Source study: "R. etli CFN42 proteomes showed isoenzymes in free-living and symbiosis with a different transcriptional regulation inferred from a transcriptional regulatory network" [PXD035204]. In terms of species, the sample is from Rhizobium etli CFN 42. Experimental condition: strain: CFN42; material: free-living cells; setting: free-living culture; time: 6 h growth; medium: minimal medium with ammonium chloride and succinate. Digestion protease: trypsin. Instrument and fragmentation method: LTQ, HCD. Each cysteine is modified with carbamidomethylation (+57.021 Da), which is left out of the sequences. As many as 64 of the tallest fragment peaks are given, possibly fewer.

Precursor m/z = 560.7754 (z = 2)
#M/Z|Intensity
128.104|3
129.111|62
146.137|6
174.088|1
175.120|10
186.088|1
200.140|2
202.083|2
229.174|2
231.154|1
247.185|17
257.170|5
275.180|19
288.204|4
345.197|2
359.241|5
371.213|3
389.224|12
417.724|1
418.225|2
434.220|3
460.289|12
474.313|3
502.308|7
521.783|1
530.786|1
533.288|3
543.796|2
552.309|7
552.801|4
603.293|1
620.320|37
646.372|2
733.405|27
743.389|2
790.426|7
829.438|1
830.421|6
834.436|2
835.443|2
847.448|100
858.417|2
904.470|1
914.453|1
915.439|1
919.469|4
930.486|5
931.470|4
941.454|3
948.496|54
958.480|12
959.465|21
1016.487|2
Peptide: NSEGSLVAMGR
Est. probability: 90%
Alternatives: -
Elemental formula: C44H77N15O17S | Precursor error: +1.8 ppm | Backbone bonds with an ion: 7 of 10 | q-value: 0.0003 | Species: Rhizobium etli | Observed mass: 1119.536 Da | Order not fixed by the main ion series: N1-S2, A8-G10
Assignments: 733.405 y7; 175.120 y1; 790.426 y8; 919.469 y9; 533.288 y5; 434.220 y4; 202.083 b2; 646.372 y6; 174.088 a2